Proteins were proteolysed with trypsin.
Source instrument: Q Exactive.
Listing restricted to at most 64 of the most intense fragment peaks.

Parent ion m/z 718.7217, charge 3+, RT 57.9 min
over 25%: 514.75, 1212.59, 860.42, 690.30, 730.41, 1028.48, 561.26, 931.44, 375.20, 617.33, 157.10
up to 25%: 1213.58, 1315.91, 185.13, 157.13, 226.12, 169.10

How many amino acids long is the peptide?
It contains 21 residues.

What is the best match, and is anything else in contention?
* LALGDFLLVPSPAGLEADAER (99%)

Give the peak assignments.
ion	m/z
y10++	514.75
y12	1212.59
y8	860.42
y6	690.30
b7	730.41
y10	1028.48
y5	561.26
y9	931.44
y3	375.20
b6	617.33
b2	185.13
a2	157.13
int. PAG	226.12
int. PA	169.10